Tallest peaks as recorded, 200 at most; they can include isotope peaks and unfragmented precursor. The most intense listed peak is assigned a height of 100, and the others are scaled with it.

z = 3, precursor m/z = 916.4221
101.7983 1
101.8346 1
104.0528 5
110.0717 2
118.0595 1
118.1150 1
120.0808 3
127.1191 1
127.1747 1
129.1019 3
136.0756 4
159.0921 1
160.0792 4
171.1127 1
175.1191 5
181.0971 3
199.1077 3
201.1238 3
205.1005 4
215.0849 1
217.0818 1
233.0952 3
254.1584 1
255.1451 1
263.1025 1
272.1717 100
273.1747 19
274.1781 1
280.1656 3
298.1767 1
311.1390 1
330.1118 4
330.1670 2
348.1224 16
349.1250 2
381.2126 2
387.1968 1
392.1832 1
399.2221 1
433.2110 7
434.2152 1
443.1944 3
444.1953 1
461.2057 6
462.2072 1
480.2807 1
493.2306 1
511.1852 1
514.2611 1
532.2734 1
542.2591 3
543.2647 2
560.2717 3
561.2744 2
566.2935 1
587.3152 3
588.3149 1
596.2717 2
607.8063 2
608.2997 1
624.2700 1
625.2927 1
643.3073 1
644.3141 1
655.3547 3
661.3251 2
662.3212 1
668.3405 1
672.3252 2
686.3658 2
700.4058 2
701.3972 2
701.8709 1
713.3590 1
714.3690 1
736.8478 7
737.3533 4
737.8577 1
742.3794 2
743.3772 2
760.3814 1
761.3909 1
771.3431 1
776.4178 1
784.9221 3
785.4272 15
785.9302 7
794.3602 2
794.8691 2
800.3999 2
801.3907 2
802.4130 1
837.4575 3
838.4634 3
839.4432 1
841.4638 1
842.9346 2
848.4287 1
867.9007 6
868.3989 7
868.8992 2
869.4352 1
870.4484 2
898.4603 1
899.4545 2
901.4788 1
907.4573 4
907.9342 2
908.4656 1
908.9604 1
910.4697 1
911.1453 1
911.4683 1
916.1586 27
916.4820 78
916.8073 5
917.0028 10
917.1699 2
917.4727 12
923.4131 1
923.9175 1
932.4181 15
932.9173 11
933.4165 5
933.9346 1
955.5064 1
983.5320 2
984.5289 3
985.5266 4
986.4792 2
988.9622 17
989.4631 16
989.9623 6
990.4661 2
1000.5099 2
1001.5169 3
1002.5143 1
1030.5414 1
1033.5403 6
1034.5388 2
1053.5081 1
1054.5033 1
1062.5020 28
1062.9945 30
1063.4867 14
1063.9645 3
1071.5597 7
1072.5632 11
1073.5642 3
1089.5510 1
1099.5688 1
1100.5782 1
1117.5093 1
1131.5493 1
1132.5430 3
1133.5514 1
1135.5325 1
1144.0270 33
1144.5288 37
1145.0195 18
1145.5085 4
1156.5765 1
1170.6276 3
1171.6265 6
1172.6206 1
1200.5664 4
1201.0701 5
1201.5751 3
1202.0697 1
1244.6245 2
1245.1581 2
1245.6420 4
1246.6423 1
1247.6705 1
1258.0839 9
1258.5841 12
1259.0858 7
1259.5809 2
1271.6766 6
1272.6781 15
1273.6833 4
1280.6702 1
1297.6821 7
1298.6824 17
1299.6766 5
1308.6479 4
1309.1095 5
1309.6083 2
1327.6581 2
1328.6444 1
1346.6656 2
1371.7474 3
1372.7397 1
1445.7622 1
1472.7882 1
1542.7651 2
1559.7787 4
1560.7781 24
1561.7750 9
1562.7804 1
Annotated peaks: 1144.5288 = y19++ M+1; 1144.0270 = y19++; 1062.9945 = y18++ M+1; 1062.5020 = y18++; 988.9622 = y17++; 348.1224 = b3+; 989.4631 = y17++ M+1; 932.4181 = y16++; 1063.4867 = y18++ M+2; 1258.5841 = y21++ M+1; 932.9173 = y16++ M+1; 1258.0839 = y21++; 868.3989 = y15++ M+1; 433.2110 = a4+; 736.8478 = y13++; 1259.0858 = y21++ M+2; 989.9623 = y17++ M+2; 867.9007 = y15++; 461.2057 = b4+; 933.4165 = y16++ M+2; 1201.0701 = y20++ M+1; 175.1191 = y1+; 104.0528 = imm(M); 330.1118 = b3-H2O+; 737.3533 = y13++ M+1; 205.1005 = a2+; 1200.5664 = y20++; 136.0756 = imm(Y); 443.1944 = b4-H2O+; 233.0952 = b2+; 655.3547 = y6+; 1201.5751 = y20++ M+2; 120.0808 = imm(F); 868.8992 = y15++ M+2; 1259.5809 = y21++ M+3; 607.8063 = y11++; 794.3602 = y14++; 330.1670 = int. TDI; 870.4484 = y8+; 349.1250 = b3+ M+1; 990.4661 = y17++ M+3; 794.8691 = y14++ M+1; 596.2717 = a5+; 672.3252 = y12++; 624.2700 = b5+; 444.1953 = b4-H2O+ M+1; 923.9175 = y16-H2O++ M+1; 434.2152 = a4+ M+1; 923.4131 = y16-H2O++; 215.0849 = b2-H2O+; 771.3431 = b6+; 392.1832 = int. DIY; 493.2306 = int. TDIY; 462.2072 = b4+ M+1; 1202.0697 = y20++ M+3; 737.8577 = y13++ M+2
Shortlist: {"MTDIYFIEFDEEGRMSQPNAPTR": "95%"}
Modifications: none
Monoisotopic mass: 2746.2367 Da
Precursor mass error: +2.8 ppm
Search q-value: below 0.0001
Protein: Prepilin-type N-terminal cleavage/methylation domain-containing protein (Amuc_1523, B2ULF7)
Position in protein: 176-198
Species: Akkermansia muciniphila
Neutral mass: 2746.244 Da
Residues the ladder does not order: M1-T2, G13-M15, S16-Q17, P18-T22
Likely interfering peptide: FDPTVTVSFHLTVDPR (2+, m/z 915.97): 263.1025 = b2+; 272.1717 = y2+; 387.1968 = y3+; 560.2717 = b5+; 587.3152 = y5+; 837.4575 = y7+; 984.5289 = y8+; 1071.5597 = y9+; 1131.5493 = b10+; 1170.6276 = y10+; 1244.6245 = b11+; 1271.6766 = y11+; 1559.7787 = b14+

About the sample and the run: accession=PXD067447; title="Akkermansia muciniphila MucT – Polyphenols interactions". Organism of origin: Akkermansia muciniphila ATCC BAA-835. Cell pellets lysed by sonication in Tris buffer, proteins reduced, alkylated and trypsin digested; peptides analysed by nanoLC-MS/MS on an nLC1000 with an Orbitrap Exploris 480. Sample conditions: strain: MucT (ATCC BAA-835); material: cells; medium: basal medium; treatment: vehicle control; time: 12 h. Enzyme: trypsin. Peptides were fragmented with HCD and the spectra were recorded on Orbitrap Exploris 480.